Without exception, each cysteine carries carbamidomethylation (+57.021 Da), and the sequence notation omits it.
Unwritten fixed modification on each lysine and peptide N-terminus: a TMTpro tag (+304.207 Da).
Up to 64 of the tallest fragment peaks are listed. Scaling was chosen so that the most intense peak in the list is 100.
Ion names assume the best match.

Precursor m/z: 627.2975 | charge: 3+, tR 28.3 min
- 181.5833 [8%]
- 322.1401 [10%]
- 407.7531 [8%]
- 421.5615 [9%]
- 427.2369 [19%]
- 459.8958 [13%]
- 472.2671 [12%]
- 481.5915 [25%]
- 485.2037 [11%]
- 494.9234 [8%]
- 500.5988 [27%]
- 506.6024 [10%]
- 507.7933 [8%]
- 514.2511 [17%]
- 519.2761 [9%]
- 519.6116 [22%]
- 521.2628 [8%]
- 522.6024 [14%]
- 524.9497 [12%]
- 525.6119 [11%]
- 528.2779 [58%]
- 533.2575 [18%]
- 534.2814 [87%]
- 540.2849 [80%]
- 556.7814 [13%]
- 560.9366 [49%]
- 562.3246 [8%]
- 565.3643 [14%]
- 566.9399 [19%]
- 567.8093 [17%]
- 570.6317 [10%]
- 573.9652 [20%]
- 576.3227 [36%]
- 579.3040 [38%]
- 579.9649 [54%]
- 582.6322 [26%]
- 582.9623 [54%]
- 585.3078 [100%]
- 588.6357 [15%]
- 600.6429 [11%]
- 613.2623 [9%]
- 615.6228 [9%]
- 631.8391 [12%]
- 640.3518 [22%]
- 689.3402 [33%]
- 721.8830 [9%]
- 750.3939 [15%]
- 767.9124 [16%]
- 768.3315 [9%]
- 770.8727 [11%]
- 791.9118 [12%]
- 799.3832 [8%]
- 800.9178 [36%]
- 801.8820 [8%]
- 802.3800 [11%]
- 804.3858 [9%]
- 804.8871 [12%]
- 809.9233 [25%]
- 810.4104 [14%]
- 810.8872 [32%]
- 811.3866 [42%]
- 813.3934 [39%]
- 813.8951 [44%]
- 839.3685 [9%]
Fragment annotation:
  800.9178 b11-H3PO4^2+
  576.3227 b7-H3PO4^2+
  689.3402 b8^2+
  640.3518 b8-H3PO4^2+
  750.3939 b10-H3PO4^2+
  556.7814 b6^2+
  770.8727 b9^2+
  485.2037 y4-H2O
  322.1401 y3-H2O
  768.3315 y6
  839.3685 y7
  721.8830 b9-H3PO4^2+
  613.2623 y5-H2O
  521.2628 b5^2+
  407.7531 b4-H3PO4^2+
  799.3832 b10^2+
  507.7933 b6-H3PO4^2+
First choice: QRS[Phospho]REAHQYGTY [confident]
PTMs: phosphorylation on S3
Calculated monoisotopic mass: 1878.8699 Da
Error: +0.4 ppm
Intensity explained: 18%
Bond coverage: 5 of 11
Protein match: Uncharacterized protein (PF3D7_0813400, C0H4U5)
Protein positions: 648-659
Measured neutral mass: 1878.871 Da
Order not fixed by the main ion series: Q1-E5, H7-Q8, T11-Y12

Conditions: The biological material was derived from Plasmodium falciparum 3D7. Conditions of this sample: strain: 3D7; material: schizonts; treatment: compound 2 for 2 h then washout for 15 min; extract: phosphopeptides (SMOAC TiO2 and Fe-NTA), high pH reversed-phase fraction; tmt mix: PKG-GFP control, pkg T695A and pkg T695E lines (rapamycin treated), 3 biological x 2 technical replicates; fraction: 4. The enzyme used for digestion was trypsin. Precursors were fragmented using CID; instrument: Orbitrap Eclipse.